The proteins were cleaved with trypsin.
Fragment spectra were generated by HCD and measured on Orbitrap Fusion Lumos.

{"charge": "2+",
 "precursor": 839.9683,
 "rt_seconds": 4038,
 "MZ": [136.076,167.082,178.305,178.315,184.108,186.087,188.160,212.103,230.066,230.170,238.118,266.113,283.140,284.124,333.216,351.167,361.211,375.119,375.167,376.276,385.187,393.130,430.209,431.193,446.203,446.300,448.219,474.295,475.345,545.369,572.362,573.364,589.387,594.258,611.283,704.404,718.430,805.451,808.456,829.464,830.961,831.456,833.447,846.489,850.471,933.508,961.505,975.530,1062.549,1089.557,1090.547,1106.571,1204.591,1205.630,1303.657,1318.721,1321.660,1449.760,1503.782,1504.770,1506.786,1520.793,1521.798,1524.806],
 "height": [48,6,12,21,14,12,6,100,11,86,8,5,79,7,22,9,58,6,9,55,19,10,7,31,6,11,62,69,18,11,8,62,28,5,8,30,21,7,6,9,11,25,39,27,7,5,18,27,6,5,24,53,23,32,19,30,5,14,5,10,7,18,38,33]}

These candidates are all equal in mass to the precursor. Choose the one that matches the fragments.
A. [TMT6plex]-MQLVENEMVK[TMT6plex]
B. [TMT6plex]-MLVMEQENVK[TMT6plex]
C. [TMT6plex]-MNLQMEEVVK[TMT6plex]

Choice B, [TMT6plex]-MLVMEQENVK[TMT6plex].

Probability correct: 0.99
Labelled peaks: 376.276 -> y1; 475.345 -> y2; 589.387 -> y3; 718.430 -> y4; 846.489 -> y5; 975.530 -> y6; 1106.571 -> y7; 1205.630 -> y8; 1318.721 -> y9; 361.211 -> b1; 474.295 -> b2; 573.364 -> b3; 704.404 -> b4; 833.447 -> b5; 961.505 -> b6; 1090.547 -> b7; 1204.591 -> b8; 1303.657 -> b9; 572.362 -> y3-NH3; 829.464 -> y5-NH3; 333.216 -> a1; 446.300 -> a2; 545.369 -> a3; 805.451 -> a5; 933.508 -> a6; 1062.549 -> a7; 830.961 -> prec-H2O 2+; 831.456 -> prec-NH3 2+; 230.170 -> tag ion